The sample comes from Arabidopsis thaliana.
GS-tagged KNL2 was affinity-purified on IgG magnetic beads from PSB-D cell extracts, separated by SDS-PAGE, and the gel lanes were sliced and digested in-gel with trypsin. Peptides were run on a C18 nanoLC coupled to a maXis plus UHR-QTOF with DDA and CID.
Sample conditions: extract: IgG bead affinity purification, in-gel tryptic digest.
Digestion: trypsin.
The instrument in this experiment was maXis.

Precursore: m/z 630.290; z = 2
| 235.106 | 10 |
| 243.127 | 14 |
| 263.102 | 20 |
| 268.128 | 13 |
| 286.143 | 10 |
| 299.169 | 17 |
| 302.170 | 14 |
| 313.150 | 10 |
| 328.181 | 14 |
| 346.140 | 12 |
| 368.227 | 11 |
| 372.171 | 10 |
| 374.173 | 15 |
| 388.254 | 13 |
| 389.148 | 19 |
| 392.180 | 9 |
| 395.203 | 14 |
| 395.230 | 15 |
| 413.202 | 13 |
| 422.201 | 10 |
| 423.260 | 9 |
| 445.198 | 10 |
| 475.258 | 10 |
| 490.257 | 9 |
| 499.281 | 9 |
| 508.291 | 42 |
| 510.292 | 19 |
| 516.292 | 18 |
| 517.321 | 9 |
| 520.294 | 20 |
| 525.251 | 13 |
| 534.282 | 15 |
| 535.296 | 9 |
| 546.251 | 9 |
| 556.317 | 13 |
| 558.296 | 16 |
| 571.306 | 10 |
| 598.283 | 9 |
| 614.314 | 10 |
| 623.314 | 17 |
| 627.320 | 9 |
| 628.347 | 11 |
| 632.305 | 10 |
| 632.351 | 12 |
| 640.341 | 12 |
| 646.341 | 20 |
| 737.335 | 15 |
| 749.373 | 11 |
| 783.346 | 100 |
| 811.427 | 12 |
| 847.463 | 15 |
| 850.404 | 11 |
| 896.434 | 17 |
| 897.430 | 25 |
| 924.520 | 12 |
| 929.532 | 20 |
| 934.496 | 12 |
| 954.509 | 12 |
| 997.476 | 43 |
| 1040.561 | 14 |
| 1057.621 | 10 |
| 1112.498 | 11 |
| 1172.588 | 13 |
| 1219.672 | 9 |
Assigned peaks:
395.203 → y3
508.291 → y4
623.314 → y5
783.346 → y6
392.180 → y6^2
896.434 → y7
997.476 → y8
1112.498 → y9
263.102 → b2
346.140 → b3-H2O
235.106 → a2
389.148 → internal LC[+57.0215]D
Peptide: FDTLC[+57.0215]DLYGR (0.99)
Calculated monoisotopic mass: 1258.5652 Da | Explained intensity: 32% | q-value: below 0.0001 | Residues whose order the peaks leave open: Y8-R10